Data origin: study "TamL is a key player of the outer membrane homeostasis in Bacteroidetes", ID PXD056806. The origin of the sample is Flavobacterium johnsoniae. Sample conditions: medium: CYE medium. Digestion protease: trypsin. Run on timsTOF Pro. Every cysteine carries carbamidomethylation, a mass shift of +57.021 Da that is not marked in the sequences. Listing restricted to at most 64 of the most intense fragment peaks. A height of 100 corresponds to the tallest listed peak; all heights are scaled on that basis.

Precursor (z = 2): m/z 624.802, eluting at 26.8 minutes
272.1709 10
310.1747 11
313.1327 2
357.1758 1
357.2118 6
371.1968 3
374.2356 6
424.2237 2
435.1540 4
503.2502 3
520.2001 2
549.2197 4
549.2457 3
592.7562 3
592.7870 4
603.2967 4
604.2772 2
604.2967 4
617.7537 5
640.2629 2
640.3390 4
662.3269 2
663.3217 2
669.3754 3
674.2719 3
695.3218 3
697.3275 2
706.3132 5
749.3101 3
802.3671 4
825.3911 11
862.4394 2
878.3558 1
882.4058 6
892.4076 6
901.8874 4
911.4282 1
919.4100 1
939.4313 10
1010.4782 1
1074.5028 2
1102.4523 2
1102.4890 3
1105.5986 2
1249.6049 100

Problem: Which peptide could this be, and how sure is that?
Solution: RNYDLYGGYK, secure

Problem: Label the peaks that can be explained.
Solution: 310.17 [y2] | 424.22 [y4] | 549.25 [b4] | 662.33 [b5] | 825.39 [b6] | 882.41 [b7] | 939.43 [b8] | 1074.50 [y9-H2O] | 1102.49 [b9]